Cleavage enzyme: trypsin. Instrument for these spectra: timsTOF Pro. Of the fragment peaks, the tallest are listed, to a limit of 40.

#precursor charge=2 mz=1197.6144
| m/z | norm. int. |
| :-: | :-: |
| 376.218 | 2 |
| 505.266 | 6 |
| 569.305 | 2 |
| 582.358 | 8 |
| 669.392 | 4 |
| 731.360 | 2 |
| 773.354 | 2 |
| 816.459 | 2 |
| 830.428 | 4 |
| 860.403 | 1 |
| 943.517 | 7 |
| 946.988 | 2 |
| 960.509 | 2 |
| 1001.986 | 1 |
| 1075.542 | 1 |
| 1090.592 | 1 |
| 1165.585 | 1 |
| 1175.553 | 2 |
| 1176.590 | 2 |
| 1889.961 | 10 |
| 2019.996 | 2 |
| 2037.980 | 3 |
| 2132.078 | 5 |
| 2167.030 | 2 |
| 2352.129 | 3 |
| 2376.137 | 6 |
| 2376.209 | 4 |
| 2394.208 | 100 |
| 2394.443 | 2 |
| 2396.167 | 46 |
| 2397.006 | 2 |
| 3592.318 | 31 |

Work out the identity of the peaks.
- y6, 582.36
- y7 +S, 669.39
- y8 +F, 816.46
- y10 +GS, 960.51
- y11 +D, 1075.54
- y12 +T, 1176.59
- y18, 1889.96
- y20 +LE, 2132.08
- b3 +YVL, 376.22
- b4 +E, 505.27
- b6 +PE, 731.36
- b7 +V, 830.43
- b8 +L, 943.52
- b9 +F, 1090.59
- parent, 2394.21

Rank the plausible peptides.
YVLEPEVLFQTDGSFSPGPLAK - 99%

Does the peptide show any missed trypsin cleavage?
No site was missed.

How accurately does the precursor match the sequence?
Error in ppm: -0.5 (calculated m/z 1197.6150).

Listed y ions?
y6, y7, y8, y10, y11, y12, y18 and y20.

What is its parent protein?
UDP-glucose ceramide glucosyltransferase-like 1 (LOC110495750, A0A8C7SMG8, Oncorhynchus mykiss), residues 1031 to 1052 (other genes whose proteins hold it: 5).